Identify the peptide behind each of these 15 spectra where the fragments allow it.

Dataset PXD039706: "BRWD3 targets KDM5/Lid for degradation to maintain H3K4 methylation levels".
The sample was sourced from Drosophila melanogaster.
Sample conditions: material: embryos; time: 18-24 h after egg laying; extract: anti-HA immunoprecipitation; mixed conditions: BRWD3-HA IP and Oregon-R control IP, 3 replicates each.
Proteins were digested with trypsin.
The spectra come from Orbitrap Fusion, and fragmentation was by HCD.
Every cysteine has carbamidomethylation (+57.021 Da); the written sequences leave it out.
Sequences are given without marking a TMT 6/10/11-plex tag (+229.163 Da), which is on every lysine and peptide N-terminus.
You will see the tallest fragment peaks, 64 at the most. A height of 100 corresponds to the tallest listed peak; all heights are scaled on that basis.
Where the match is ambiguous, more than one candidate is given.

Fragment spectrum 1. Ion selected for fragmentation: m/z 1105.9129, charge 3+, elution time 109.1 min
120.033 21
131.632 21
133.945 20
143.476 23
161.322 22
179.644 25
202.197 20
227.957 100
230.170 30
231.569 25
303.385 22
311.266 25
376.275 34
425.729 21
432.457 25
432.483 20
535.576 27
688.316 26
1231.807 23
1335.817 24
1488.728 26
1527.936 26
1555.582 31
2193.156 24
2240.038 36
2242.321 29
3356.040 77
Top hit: unidentified
Precursor neutral mass: 3314.717 Da

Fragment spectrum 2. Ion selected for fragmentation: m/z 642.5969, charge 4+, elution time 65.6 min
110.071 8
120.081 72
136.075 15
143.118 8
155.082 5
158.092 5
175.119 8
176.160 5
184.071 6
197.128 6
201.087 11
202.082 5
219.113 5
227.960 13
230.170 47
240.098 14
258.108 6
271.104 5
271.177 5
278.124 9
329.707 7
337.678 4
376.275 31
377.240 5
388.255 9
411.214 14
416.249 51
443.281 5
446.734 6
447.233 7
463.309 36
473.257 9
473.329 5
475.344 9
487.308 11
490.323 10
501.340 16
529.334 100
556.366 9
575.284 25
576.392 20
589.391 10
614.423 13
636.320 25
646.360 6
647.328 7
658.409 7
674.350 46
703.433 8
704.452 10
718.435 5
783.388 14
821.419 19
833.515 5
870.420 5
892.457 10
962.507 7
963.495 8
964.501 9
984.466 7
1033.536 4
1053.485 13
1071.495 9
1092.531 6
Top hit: none found
Precursor neutral mass: 2566.358 Da

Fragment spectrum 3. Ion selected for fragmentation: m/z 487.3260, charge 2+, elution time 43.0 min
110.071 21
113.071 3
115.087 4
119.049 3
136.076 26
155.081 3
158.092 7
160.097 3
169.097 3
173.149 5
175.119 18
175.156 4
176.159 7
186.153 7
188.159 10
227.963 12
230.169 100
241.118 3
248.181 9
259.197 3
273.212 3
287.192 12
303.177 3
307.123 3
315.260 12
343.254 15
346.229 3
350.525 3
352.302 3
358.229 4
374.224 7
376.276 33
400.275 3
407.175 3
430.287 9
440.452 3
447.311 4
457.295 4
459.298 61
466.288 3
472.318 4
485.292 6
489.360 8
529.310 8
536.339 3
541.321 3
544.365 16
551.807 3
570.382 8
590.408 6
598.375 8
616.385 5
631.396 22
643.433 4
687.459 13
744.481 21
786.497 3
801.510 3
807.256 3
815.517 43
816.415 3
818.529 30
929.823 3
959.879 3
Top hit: no reliable match
Precursor neutral mass: 972.637 Da

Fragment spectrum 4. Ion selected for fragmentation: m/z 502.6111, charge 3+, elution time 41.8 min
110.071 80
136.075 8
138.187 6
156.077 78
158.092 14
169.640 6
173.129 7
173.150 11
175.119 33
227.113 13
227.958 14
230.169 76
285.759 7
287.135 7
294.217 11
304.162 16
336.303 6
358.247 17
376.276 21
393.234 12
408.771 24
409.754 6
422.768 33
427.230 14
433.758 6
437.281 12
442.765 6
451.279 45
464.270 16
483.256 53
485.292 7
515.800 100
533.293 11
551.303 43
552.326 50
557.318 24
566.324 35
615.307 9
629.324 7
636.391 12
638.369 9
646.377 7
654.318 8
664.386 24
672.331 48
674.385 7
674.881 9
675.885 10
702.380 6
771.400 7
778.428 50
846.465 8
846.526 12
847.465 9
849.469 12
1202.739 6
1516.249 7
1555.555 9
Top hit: FSSINLHRM[Oxidation]R - 0.80; else anything else - 0.20
Precursor neutral mass: 1504.811 Da
Annotation: 110.071 [imm. H] | 230.169 [intact tag] | 778.428 [b5] | 551.303 [b3] | 175.119 [y1] | 664.386 [b4] | 464.270 [b2] | 158.092 [y1-NH3] | 636.391 [a4] | 533.293 [b3-H2O] | 615.307 [y4] | 646.377 [b4-H2O]

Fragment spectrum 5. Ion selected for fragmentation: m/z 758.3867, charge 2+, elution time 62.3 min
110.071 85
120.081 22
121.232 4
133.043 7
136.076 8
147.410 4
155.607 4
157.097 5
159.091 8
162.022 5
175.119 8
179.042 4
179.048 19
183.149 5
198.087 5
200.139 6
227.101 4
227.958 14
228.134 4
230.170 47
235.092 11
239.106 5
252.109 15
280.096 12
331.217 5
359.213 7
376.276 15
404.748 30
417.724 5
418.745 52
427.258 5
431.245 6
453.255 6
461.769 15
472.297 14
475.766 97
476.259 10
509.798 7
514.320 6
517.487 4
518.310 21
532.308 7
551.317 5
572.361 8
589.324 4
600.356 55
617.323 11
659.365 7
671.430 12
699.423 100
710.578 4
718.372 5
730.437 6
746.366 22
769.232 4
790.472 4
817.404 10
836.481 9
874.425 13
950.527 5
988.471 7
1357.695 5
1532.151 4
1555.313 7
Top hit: LEQVHNIMSSE - 0.70; else anything else - 0.30
Precursor neutral mass: 1514.759 Da
Annotation: 699.423 [b4] | 475.766 [b6(2+)] | 110.071 [imm. H] | 600.356 [b3] | 418.745 [b5(2+)] | 230.170 [intact tag] | 252.109 [internal HN] | 472.297 [b2] | 671.430 [a4] | 235.092 [y2] | 836.481 [b5] | 572.361 [a3] | 532.308 [b7(2+)] | 200.139 [internal QV-CO] | 950.527 [b6] | 228.134 [internal QV]

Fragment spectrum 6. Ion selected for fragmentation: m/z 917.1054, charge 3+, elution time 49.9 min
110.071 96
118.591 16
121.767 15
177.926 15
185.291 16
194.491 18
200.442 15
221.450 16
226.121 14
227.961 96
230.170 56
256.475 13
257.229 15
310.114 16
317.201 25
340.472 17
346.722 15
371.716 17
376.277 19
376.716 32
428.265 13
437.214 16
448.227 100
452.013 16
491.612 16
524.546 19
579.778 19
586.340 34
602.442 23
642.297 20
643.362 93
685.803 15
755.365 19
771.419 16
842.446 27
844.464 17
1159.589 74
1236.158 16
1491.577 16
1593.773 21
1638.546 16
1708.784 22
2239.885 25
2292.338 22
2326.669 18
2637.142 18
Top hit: no peptide assigned
Precursor neutral mass: 2748.294 Da

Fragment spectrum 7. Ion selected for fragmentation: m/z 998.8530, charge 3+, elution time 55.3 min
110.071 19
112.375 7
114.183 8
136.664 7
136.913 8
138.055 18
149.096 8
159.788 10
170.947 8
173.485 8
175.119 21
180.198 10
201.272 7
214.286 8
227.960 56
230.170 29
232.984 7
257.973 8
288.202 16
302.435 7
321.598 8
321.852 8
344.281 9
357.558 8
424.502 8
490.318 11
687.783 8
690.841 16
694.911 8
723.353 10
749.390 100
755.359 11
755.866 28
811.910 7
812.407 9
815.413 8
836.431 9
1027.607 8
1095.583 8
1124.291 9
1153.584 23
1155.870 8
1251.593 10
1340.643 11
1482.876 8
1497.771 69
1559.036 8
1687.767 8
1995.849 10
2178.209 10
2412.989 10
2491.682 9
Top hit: no peptide assigned
Precursor neutral mass: 2993.537 Da

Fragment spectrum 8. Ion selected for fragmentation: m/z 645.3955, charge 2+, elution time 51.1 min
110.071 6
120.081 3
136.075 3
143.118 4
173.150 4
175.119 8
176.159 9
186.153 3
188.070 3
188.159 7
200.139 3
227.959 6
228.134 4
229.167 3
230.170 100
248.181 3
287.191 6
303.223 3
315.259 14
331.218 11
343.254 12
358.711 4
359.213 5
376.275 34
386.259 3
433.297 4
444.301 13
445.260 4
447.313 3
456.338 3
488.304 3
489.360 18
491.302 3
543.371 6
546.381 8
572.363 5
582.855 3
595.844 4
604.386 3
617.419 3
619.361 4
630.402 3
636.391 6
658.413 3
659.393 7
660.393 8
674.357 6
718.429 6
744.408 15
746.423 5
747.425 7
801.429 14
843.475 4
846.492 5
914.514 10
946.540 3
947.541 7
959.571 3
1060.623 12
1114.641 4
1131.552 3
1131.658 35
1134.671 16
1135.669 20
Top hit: TLQNDLK - 0.85; else anything else - 0.15
Precursor error: +0.6 ppm
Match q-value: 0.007
From protein: Protein argonaute-3 (AGO3, Q7PLK0)
Precursor neutral mass: 1288.776 Da
Stretches of unproven order: none
Annotation: 230.170 [intact tag] | 376.275 [y1] | 489.360 [y2] | 801.429 [b5] | 444.301 [b2] | 331.218 [b1] | 914.514 [b6] | 718.429 [y4] | 636.391 [prec-H2O(2+)] | 572.363 [b3] | 846.492 [y5] | 959.571 [y6] | 303.223 [a1] | 604.386 [y3]

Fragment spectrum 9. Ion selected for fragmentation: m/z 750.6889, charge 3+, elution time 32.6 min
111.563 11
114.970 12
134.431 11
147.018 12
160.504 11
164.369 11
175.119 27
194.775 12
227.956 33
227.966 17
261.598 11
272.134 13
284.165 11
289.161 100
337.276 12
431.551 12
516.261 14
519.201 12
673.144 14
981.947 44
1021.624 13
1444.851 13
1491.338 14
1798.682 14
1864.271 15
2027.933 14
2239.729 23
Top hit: not identified
Precursor neutral mass: 2249.045 Da

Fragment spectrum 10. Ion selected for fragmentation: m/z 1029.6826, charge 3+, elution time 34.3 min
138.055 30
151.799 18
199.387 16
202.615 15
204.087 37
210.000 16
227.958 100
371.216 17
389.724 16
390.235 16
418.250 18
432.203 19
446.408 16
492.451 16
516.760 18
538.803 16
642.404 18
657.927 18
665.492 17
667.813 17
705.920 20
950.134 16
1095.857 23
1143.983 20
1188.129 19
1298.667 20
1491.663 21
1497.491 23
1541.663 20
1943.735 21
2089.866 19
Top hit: no confident match
Precursor neutral mass: 3086.026 Da

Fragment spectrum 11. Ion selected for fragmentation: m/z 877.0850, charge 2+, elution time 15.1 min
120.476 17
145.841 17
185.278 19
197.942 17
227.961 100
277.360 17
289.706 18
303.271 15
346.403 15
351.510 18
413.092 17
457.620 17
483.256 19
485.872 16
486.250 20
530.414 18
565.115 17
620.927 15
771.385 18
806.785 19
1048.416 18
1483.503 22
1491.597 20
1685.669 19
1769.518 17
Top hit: unassigned
Precursor neutral mass: 1752.155 Da

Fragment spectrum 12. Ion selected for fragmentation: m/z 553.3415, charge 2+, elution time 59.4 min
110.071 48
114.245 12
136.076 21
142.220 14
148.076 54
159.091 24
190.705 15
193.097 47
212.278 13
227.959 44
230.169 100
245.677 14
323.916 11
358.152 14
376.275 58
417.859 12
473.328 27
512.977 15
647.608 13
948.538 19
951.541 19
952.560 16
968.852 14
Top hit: none found
Precursor neutral mass: 1104.668 Da

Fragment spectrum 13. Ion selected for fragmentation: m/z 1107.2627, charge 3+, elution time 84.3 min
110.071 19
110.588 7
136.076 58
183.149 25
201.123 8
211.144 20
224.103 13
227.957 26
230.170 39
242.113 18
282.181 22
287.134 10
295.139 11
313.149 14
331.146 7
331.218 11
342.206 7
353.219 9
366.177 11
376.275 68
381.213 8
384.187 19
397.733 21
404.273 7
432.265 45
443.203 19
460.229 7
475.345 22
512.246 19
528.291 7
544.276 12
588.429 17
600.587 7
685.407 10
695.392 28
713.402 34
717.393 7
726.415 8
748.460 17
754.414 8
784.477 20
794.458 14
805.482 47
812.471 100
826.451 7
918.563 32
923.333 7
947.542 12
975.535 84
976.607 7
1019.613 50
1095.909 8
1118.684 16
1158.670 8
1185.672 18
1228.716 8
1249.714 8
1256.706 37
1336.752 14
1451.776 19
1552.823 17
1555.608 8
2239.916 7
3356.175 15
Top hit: TTPPSVYPLAPGSAAQTNSMVTLGCLVK via the M+1 peak - 0.90
Precursor neutral mass: 3318.766 Da (M+1 peak)
Stretches of unproven order: P3-S5, P8-L9, P11-N18
Annotation: 812.471 [b6] | 975.535 [b7] | 376.275 [y1] | 136.076 [imm. Y] | 1019.613 [y7] | 805.482 [y5] | 432.265 [b2] | 230.170 [intact tag] | 1256.706 [b10] | 713.402 [b5] | 918.563 [y6] | 695.392 [b5-H2O] | 183.149 [internal PL-CO] | 282.181 [internal PLA] | 475.345 [y2] | 784.477 [a6] | 211.144 [internal PL] | 512.246 [internal PGSAAQ] | 384.187 [internal PGSAA] | 1185.672 [b9] | 242.113 [internal PGS] | 748.460 [y4] | 588.429 [y3] | 1118.684 [y8] | 313.149 [internal APGS] | 794.458 [b6-H2O] | 1336.752 [y10] | 224.103 [internal PGS-H2O] | 544.276 [internal PPSVY] | 947.542 [a7] | 331.218 [b1] | 287.134 [internal GSAA] | 685.407 [a5] | 1249.714 [y9] | 201.123 [internal VT] | 1228.716 [a10] | 381.213 [internal PPSV] | 404.273 [a2] | 717.393 [y11-NH3(2+)] | 331.146 [internal LGC]

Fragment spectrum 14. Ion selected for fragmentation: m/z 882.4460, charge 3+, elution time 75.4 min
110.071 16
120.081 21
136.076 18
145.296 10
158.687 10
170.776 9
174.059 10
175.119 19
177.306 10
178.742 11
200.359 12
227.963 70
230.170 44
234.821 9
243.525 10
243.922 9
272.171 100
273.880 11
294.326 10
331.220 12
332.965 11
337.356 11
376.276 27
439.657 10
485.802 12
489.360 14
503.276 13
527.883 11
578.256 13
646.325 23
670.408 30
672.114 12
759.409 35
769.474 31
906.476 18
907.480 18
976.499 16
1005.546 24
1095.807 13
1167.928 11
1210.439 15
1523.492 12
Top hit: ESAEIFVVCQGYLAPDHIDPR - 0.90
Precursor error: +0.1 ppm
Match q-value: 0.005
From protein: Putative rRNA methyltransferase (dSpb1, Q9VXK5)
Precursor neutral mass: 2644.316 Da
Stretches of unproven order: E1-E4, V8-D19
Annotation: 272.171 [y2] | 230.170 [intact tag] | 759.409 [b5] | 1005.546 [b7] | 646.325 [b4] | 120.081 [imm. F] | 175.119 [y1] | 136.076 [imm. Y] | 907.480 [b6 isotope] | 906.476 [b6] | 110.071 [imm. H] | 578.256 [internal PDHID] | 331.220 [a1]

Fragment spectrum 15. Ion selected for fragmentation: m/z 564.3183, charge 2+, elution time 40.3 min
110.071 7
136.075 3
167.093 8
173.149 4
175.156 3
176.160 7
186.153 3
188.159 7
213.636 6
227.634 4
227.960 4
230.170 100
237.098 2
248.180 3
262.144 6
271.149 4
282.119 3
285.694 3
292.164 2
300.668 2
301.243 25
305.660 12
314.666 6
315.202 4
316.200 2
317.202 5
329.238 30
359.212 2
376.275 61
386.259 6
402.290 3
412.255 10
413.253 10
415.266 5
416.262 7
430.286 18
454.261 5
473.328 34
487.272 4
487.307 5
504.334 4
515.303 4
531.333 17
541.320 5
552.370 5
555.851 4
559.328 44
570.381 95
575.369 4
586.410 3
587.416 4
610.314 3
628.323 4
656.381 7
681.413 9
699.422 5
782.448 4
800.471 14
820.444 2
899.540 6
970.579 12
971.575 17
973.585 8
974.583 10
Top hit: no peptide assigned
Precursor neutral mass: 1126.622 Da